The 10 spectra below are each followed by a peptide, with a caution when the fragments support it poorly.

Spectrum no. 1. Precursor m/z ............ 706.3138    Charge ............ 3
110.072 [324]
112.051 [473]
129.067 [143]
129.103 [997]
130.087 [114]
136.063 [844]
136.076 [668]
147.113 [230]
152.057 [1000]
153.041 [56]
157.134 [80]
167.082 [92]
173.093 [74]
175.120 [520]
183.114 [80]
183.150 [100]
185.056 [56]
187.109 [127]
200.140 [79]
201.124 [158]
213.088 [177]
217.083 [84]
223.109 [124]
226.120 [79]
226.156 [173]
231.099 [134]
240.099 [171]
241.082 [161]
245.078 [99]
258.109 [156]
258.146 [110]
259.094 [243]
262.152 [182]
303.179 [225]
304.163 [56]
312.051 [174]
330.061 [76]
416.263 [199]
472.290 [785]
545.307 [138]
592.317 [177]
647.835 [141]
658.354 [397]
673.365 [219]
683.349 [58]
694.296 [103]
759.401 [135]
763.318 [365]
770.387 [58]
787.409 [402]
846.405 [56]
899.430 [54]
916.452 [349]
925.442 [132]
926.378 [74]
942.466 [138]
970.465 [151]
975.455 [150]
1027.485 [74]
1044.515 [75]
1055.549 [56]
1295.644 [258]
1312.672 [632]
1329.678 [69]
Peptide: LDRS(ph)AASYEQENQELQR
P(correct): 98%
Alternatives: none found
Modifications: phosphorylation on S4; Calculated monoisotopic mass: 2115.9222 Da; Share of listed intensity explained: 28%; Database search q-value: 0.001
Peaks accounted for:
136.08  Imm-Y
175.12  y1
787.41  y6
763.32  b7-H2O
916.45  y7
303.18  y2
673.37  y5
416.26  y3
201.12  a2
975.46  b9-H3PO4
545.31  y4
694.30  b6
1044.52  y8
926.38  b8-H2O
1027.49  y8-NH3
683.35  b7-H3PO4
770.39  y6-NH3
899.43  y7-NH3

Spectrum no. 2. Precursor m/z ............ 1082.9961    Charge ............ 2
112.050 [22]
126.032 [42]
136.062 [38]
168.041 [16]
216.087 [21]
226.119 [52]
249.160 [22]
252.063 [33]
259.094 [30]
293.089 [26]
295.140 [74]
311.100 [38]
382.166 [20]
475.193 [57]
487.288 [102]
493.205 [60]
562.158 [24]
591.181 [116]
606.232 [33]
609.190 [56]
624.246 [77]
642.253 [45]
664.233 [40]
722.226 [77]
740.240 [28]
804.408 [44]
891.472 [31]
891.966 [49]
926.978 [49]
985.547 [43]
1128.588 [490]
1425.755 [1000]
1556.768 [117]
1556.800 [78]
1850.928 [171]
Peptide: ESS(ph)PQMPSLPNITSEPSGVK
P(correct): 80%
Alternatives: ES(ph)SPQMPSLPNITSEPSGVK 10%
Peaks accounted for for the first candidate:
1425.76  y14
1128.59  y11
1850.93  y18-H3PO4
591.18  b5-H2O
487.29  y5
1556.80  y15
722.23  b6-H2O
609.19  b5
226.12  int PQ
642.25  b6-H3PO4
804.41  y8

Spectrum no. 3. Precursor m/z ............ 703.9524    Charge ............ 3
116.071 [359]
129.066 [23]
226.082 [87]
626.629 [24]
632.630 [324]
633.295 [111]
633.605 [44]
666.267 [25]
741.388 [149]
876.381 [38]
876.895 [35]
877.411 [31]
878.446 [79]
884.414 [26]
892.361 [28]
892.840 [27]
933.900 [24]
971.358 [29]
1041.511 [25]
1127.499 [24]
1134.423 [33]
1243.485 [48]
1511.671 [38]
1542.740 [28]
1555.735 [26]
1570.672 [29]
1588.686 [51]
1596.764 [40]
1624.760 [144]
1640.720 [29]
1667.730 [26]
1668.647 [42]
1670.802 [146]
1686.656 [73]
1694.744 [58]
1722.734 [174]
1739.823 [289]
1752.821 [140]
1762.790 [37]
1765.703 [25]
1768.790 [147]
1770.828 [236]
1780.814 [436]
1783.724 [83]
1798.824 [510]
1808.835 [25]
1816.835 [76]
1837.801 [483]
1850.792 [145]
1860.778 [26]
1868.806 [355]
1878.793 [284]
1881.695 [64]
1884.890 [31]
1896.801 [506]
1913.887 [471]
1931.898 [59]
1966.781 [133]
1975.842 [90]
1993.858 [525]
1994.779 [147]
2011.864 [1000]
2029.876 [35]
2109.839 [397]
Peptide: DQT(ph)KY(ph)VELPQNEENDK
P(correct): 60%
Alternatives: none found
Peaks accounted for:
1896.80  y15-H3PO4
2109.84  precursor
1994.78  y15
1768.79  y14-H3PO4
226.08  b2-H2O
876.38  y7
1667.73  y13-H2O
933.90  y14²⁺

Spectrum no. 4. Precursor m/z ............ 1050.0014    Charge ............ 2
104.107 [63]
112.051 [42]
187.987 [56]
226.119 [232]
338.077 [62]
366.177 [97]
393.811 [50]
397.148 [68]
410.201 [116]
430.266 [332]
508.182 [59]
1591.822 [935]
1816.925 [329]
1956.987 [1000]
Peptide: TT(ph)PQPADLSSTYDVLPVSK
P(correct): 35%
Alternatives: T(ph)TPQPADLSSTYDVLPVSK 25%
Peaks accounted for for the first candidate:
1591.82  y15
430.27  y4
1816.93  y17
226.12  int PQ
410.20  b4-H3PO4
508.18  b4

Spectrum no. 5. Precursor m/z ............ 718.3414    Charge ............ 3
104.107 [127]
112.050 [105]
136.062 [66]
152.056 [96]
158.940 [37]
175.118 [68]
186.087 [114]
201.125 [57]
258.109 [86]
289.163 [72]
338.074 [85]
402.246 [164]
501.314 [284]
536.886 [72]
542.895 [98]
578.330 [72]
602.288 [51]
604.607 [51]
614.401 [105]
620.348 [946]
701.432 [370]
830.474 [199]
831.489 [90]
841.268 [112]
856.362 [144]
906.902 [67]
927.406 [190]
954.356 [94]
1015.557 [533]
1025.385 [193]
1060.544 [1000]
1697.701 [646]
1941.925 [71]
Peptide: ATES(ph)QEDIAIGQESIVLNR
P(correct): 65%
Alternatives: AT(ph)ESQEDIAIGQESIVLNR 35%
Peaks accounted for for the first candidate:
1015.56  y9
701.43  y6
501.31  y4
830.47  y7
1025.39  b9
927.41  b9-H3PO4
402.25  y3
856.36  b8-H3PO4
841.27  b7
614.40  y5
954.36  b8
289.16  y2
175.12  y1

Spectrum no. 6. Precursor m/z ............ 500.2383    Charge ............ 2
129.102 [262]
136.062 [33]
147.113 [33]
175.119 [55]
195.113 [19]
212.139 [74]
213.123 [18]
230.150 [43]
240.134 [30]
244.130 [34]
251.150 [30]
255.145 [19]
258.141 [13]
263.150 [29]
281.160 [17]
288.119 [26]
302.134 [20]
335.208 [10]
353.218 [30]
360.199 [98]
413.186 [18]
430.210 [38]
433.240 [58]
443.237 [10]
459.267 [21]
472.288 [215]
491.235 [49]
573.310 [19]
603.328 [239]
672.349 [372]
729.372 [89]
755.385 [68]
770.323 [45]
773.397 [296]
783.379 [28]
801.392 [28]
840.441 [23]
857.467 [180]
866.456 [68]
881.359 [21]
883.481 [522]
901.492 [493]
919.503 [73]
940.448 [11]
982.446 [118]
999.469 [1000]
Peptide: KTS(ph)MPVTR
P(correct): 99%
Alternatives: none found
Modifications: phosphorylation on S3; Calculated monoisotopic mass: 998.4620 Da; Share of listed intensity explained: 49%; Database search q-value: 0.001
Peaks accounted for:
999.47  precursor
672.35  y6-H3PO4
773.40  y7-H3PO4
603.33  y5
472.29  y4
212.14  b2-H2O
175.12  y1
491.24  precursor-H2O²⁺
770.32  y6
230.15  b2
430.21  b4-H3PO4
213.12  b2-NH3
413.19  b7²⁺

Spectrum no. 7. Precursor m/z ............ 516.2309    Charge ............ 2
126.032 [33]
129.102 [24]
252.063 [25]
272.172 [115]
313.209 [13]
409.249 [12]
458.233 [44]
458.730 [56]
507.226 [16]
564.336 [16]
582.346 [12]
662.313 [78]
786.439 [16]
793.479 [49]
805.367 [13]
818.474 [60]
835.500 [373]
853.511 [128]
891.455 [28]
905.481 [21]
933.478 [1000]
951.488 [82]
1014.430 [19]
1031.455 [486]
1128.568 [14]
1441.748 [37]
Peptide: RRS(ph)LS(ph)PR
P(correct): 45%
Alternatives: RRS(ph)IS(ph)PR 45%
Peaks accounted for for the first candidate:
1031.46  precursor
272.17  y2
662.31  b5-H3PO4
507.23  precursor-H2O²⁺
313.21  b2

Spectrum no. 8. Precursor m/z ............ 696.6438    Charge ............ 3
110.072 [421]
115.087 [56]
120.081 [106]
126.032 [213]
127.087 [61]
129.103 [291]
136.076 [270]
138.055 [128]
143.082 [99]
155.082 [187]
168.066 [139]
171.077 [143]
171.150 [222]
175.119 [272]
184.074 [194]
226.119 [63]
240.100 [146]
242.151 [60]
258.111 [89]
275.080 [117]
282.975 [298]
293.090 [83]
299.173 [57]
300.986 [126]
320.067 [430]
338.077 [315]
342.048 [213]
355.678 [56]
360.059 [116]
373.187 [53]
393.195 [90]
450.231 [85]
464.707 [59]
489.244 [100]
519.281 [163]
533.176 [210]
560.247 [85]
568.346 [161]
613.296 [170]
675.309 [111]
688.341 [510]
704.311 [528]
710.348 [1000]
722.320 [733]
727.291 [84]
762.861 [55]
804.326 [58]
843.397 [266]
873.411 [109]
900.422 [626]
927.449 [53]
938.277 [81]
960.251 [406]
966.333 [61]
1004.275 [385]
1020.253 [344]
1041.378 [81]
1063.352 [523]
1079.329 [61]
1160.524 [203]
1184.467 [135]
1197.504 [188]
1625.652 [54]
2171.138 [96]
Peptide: HGVRS(ph)PVDGETYPYTSSR
P(correct): 90%
Alternatives: none found
Modifications: phosphorylation on S5; Calculated monoisotopic mass: 2086.9109 Da; Share of listed intensity explained: 23%; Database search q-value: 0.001
Peaks accounted for:
710.35  y6
110.07  Imm-H
175.12  y1
136.08  Imm-Y
1160.52  y10
1197.50  b11-H2O
613.30  y5
519.28  b5-H3PO4
873.41  y7
450.23  y4
464.71  b8²⁺
355.68  y6²⁺

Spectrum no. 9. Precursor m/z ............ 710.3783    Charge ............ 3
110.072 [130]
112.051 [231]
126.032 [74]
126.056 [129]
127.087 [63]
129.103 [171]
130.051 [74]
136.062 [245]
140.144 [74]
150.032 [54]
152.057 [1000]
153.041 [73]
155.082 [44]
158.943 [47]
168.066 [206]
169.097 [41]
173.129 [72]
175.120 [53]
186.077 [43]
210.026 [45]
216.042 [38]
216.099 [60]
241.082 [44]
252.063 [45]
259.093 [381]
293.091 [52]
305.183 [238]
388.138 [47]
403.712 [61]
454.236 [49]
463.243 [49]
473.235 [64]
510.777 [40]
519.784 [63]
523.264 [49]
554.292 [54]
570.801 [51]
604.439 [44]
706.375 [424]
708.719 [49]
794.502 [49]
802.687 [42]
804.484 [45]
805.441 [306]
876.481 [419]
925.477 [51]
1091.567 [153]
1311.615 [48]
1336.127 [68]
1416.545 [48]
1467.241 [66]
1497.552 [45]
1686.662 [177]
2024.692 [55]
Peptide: KQEHLTSTLSQAVTNSVTGK
P(correct): 90%
Alternatives: none found
Modifications: none; Calculated monoisotopic mass: 2128.1124 Da; Share of listed intensity explained: 36%; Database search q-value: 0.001
Peaks accounted for:
706.38  y7
876.48  y9
805.44  y8
305.18  y3
129.10  y1-H2O
1091.57  y11
110.07  Imm-H
519.78  b9²⁺
403.71  b7-H2O²⁺
554.29  b10-H2O²⁺
925.48  b8
463.24  b8²⁺
454.24  b8-H2O²⁺
523.26  b4
510.78  b9-H2O²⁺

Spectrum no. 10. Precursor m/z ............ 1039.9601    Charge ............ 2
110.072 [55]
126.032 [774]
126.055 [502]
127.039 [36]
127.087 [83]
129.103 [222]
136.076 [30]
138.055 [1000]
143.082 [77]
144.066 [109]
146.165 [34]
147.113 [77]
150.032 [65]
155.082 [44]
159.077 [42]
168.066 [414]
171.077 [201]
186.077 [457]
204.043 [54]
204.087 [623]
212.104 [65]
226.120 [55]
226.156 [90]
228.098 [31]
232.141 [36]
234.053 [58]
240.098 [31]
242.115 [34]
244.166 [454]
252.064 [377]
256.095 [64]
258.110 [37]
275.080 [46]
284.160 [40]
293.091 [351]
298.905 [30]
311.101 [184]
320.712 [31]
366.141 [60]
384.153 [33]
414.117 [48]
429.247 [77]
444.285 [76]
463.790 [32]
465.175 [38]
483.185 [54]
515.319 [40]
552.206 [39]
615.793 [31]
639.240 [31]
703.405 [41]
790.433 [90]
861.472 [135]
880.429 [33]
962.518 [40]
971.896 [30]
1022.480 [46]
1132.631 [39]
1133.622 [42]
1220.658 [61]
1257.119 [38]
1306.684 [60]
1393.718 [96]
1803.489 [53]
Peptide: ADSSTGS(ph)SSSGLTASSTASLPK
P(correct): 35%
Alternatives: ADSST(ph)GSSSSGLTASSTASLPK 25%; ADSS(ph)TGSSSSGLTASSTASLPK 20%; ADS(ph)STGSSSSGLTASSTASLPK 10%
Peaks accounted for for the first candidate:
244.17  y2
129.10  y1-H2O
861.47  y9
1393.72  y15
226.16  y2-H2O
790.43  y8
147.11  y1
444.29  y4
256.10  b3-H2O
1306.68  y14
159.08  a2
703.41  y7
515.32  y5
962.52  y10
1132.63  y12

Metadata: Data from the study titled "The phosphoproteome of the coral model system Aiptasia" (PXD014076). Sampled organism(s): Exaiptasia diaphana. The proteins were cleaved with trypsin. These are deconvoluted peaks, so an ion of higher charge, the precursor included, can appear at its 1+ m/z.